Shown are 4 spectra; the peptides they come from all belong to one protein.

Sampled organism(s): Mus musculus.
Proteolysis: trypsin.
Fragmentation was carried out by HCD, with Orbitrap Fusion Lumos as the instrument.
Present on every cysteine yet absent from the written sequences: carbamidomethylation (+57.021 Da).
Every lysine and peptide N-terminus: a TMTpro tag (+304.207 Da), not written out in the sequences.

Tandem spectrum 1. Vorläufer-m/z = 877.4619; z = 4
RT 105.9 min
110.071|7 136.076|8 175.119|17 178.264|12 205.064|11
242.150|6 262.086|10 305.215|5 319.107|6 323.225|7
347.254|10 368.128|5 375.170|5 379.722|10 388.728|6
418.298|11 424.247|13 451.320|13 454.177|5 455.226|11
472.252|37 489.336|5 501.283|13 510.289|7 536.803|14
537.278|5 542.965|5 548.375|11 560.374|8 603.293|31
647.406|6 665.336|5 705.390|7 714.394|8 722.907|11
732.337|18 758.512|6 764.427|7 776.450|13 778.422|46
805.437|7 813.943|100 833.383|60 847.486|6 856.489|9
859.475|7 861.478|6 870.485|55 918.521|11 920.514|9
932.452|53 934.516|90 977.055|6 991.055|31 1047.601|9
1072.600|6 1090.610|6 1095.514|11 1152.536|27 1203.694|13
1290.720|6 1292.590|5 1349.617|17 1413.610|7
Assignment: LAASEAATAISHQAIQILGGM[Oxidation]GYVTEMPAER (90%)
Peak labels:
110.071|7(immonium H) 136.076|8(immonium Y) 175.119|17(y1) 178.264|12(?) 205.064|11(internal GM[Oxidation])
242.150|6(internal IQ) 262.086|10(internal GGM[Oxidation]) 305.215|5(tag ion) 319.107|6(internal GGM[Oxidation]G) 323.225|7(?)
347.254|10(?) 368.128|5(internal M[Oxidation]GY) 375.170|5(internal LGGM[Oxidation]) 379.722|10(?) 388.728|6(?)
418.298|11(b1) 424.247|13(?) 451.320|13(?) 454.177|5(?) 455.226|11(y4-NH3)
472.252|37(y4) 489.336|5(b2) 501.283|13(?) 510.289|7(?) 536.803|14(?)
537.278|5(?) 542.965|5(?) 548.375|11(?) 560.374|8(b3) 603.293|31(y5)
647.406|6(b4) 665.336|5(?) 705.390|7(b12-H2O^2+) 714.394|8(b12^2+) 722.907|11(?)
732.337|18(y6) 758.512|6(?) 764.427|7(?) 776.450|13(b5) 778.422|46(b13^2+)
805.437|7(b14-NH3^2+) 813.943|100(b14^2+) 833.383|60(y7) 847.486|6(b6) 856.489|9(?)
859.475|7(?) 861.478|6(b15-H2O^2+) 870.485|55(b15^2+) 918.521|11(b7) 920.514|9(?)
932.452|53(y8) 934.516|90(b16^2+) 977.055|6(?) 991.055|31(b17^2+) 1047.601|9(b18^2+)
1072.600|6(b9-H2O) 1090.610|6(b9) 1095.514|11(y9) 1152.536|27(y10) 1203.694|13(b10)
1290.720|6(b11) 1292.590|5(y12-CH4SO) 1349.617|17(y13-CH4SO) 1413.610|7(y13)

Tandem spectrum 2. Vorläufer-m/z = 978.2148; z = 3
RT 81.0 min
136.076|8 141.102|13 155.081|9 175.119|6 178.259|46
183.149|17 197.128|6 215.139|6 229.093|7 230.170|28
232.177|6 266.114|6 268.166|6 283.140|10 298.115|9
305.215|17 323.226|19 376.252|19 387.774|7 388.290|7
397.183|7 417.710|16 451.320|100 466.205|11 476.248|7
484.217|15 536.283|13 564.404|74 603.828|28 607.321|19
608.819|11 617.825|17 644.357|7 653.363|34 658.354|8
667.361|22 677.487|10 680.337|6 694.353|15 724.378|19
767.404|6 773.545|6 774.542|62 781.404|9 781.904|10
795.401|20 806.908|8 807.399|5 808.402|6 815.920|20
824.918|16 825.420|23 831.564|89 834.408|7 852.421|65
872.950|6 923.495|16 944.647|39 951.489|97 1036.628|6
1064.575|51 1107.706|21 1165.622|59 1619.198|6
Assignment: ACASTGVIM[Oxidation]SVNNSLYLGPILK (99%)
Peak labels:
136.076|8(immonium Y) 141.102|13(?) 155.081|9(internal GP) 175.119|6(?) 178.259|46(?)
183.149|17(?) 197.128|6(?) 215.139|6(?) 229.093|7(internal NN) 230.170|28(?)
232.177|6(?) 266.114|6(?) 268.166|6(internal LGP) 283.140|10(?) 298.115|9(?)
305.215|17(tag ion) 323.226|19(?) 376.252|19(b1) 387.774|7(y4^2+) 388.290|7(?)
397.183|7(?) 417.710|16(?) 451.320|100(y1) 466.205|11(?) 476.248|7(?)
484.217|15(?) 536.283|13(b2) 564.404|74(y2) 603.828|28(?) 607.321|19(b3)
608.819|11(?) 617.825|17(?) 644.357|7(?) 653.363|34(?) 658.354|8(?)
667.361|22(?) 677.487|10(y3) 680.337|6(?) 694.353|15(b4) 724.378|19(?)
767.404|6(a5) 773.545|6(?) 774.542|62(y4) 781.404|9(?) 781.904|10(?)
795.401|20(b5) 806.908|8(?) 807.399|5(?) 808.402|6(?) 815.920|20(?)
824.918|16(?) 825.420|23(?) 831.564|89(y5) 834.408|7(b6-H2O) 852.421|65(b6)
872.950|6(?) 923.495|16(a7) 944.647|39(y6) 951.489|97(b7) 1036.628|6(?)
1064.575|51(b8) 1107.706|21(y7) 1165.622|59(?) 1619.198|6(?)

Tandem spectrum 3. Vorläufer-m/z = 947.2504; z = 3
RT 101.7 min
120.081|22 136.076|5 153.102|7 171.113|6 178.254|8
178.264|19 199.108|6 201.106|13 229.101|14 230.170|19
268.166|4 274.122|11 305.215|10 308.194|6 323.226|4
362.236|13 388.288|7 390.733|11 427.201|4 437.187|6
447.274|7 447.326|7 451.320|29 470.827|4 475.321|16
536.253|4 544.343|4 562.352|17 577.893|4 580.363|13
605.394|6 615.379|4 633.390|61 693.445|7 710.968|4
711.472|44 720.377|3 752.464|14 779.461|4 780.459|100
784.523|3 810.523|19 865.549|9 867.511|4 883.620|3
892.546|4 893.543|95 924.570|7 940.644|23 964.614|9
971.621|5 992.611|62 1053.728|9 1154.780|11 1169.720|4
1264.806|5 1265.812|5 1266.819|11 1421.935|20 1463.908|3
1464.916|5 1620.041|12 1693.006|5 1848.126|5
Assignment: GISAFLVPMPTPGLTLGKK (99%)
Peak labels:
120.081|22(immonium F) 136.076|5(?) 153.102|7(?) 171.113|6(internal GL) 178.254|8(?)
178.264|19(?) 199.108|6(internal PT) 201.106|13(internal PM-CO) 229.101|14(internal PM) 230.170|19(?)
268.166|4(internal PGL) 274.122|11(?) 305.215|10(tag ion) 308.194|6(?) 323.226|4(?)
362.236|13(b1) 388.288|7(?) 390.733|11(?) 427.201|4(internal PMPT) 437.187|6(?)
447.274|7(?) 447.326|7(a2) 451.320|29(y1) 470.827|4(y3^2+) 475.321|16(b2)
536.253|4(?) 544.343|4(b3-H2O) 562.352|17(b3) 577.893|4(y5^2+) 580.363|13(?)
605.394|6(a4) 615.379|4(b4-H2O) 633.390|61(b4) 693.445|7(?) 710.968|4(?)
711.472|44(y8^2+) 720.377|3(?) 752.464|14(a5) 779.461|4(?) 780.459|100(b5)
784.523|3(?) 810.523|19(y10^2+) 865.549|9(a6) 867.511|4(?) 883.620|3(y2)
892.546|4(?) 893.543|95(b6) 924.570|7(y12^2+) 940.644|23(y3) 964.614|9(a7)
971.621|5(?) 992.611|62(b7) 1053.728|9(y4) 1154.780|11(y5) 1169.720|4(?)
1264.806|5(?) 1265.812|5(?) 1266.819|11(?) 1421.935|20(y8) 1463.908|3(?)
1464.916|5(?) 1620.041|12(y10) 1693.006|5(?) 1848.126|5(y12)

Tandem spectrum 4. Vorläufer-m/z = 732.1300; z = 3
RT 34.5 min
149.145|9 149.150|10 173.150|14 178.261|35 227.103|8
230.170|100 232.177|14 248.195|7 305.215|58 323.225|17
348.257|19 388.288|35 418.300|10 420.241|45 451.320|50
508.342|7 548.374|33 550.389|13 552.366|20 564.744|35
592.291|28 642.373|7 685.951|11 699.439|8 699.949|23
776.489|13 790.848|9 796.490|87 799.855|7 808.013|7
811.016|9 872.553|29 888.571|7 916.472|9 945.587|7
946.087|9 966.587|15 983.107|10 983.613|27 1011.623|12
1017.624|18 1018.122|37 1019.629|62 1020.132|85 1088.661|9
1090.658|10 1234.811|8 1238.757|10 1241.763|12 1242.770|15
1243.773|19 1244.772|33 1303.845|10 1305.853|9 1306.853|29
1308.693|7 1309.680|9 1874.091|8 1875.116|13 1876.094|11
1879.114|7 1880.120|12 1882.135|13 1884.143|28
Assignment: DNKKPFTK (99%)
Peak labels:
149.145|9(?) 149.150|10(?) 173.150|14(?) 178.261|35(?) 227.103|8(?)
230.170|100(?) 232.177|14(?) 248.195|7(?) 305.215|58(tag ion) 323.225|17(?)
348.257|19(?) 388.288|35(?) 418.300|10(?) 420.241|45(b1) 451.320|50(y1)
508.342|7(?) 548.374|33(?) 550.389|13(?) 552.366|20(y2) 564.744|35(?)
592.291|28(?) 642.373|7(?) 685.951|11(?) 699.439|8(y3) 699.949|23(b4^2+)
776.489|13(?) 790.848|9(?) 796.490|87(y4) 799.855|7(?) 808.013|7(?)
811.016|9(?) 872.553|29(?) 888.571|7(?) 916.472|9(?) 945.587|7(?)
946.087|9(?) 966.587|15(b3) 983.107|10(?) 983.613|27(?) 1011.623|12(?)
1017.624|18(?) 1018.122|37(?) 1019.629|62(?) 1020.132|85(?) 1088.661|9(?)
1090.658|10(?) 1234.811|8(?) 1238.757|10(?) 1241.763|12(?) 1242.770|15(?)
1243.773|19(?) 1244.772|33(?) 1303.845|10(?) 1305.853|9(?) 1306.853|29(?)
1308.693|7(?) 1309.680|9(?) 1874.091|8(?) 1875.116|13(?) 1876.094|11(?)
1879.114|7(?) 1880.120|12(?) 1882.135|13(?) 1884.143|28(?)

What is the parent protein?
Short-chain specific acyl-CoA dehydrogenase, mitochondrial (Acads, Q07417).

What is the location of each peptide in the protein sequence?
ACASTGVIMSVNNSLYLGPILK (108-129), GISAFLVPMPTPGLTLGKK (209-227), DNKKPFTK (336-343), LAASEAATAISHQAIQILGGMGYVTEMPAER (350-380).

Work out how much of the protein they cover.
A total of 80 of 412 residues (19%).